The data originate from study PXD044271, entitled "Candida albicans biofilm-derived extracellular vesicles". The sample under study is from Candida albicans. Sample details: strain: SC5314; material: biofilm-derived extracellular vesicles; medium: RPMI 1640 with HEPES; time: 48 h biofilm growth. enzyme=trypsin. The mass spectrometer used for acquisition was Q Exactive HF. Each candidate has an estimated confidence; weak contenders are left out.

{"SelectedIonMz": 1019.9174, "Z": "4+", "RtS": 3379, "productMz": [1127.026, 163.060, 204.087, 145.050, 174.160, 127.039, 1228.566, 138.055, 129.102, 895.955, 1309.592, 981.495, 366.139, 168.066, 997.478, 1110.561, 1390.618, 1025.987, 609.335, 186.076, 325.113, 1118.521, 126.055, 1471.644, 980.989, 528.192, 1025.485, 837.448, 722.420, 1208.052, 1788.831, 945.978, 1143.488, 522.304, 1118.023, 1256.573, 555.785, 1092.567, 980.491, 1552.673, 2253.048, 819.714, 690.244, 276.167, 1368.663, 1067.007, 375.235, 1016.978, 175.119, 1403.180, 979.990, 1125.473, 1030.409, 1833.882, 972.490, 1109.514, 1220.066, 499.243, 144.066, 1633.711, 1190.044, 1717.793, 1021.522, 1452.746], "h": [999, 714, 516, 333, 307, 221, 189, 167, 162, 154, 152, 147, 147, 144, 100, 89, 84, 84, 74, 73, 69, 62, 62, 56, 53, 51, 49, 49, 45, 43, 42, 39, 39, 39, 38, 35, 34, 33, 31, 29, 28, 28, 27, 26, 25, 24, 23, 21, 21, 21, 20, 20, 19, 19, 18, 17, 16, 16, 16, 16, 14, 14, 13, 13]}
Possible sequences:
- GSN[+2026.6870]HSDQTIIC[+57.0215]DLSFVTR [0.90]
Modified residues: an N-glycan of composition HexNAc2Hex10 on N3 and carbamidomethylation on C11; Precursor error: -1.2 ppm; Explained intensity: 53%; Source protein: pH-regulated antigen PRA1 (PRA1, P87020)
Assigned peaks: 138.06 is ox HexNAc fragment | 144.07 is ox HexNAc fragment | 168.07 is ox HexNAc-2H2O | 175.12 is y1 | 186.08 is ox HexNAc-H2O | 204.09 is ox HexNAc | 276.17 is y2 | 366.14 is ox HexHexNAc | 375.24 is y3 | 499.24 is y8(2+) | 522.30 is y4 | 528.19 is ox Hex2HexNAc | 555.79 is y9(2+) | 609.34 is y5 | 722.42 is y6 | 837.45 is y7 | 997.48 is y8 | 1025.49 is Y0(2+) | 1025.99 is Y0(2+) 13C | 1110.56 is y9 | 1127.03 is Y1(2+) | 1228.57 is Y2(2+) | 1309.59 is Y3(2+) | 1390.62 is Y4(2+) | 1452.75 is y12 | 1471.64 is Y5(2+) | 2253.05 is Y1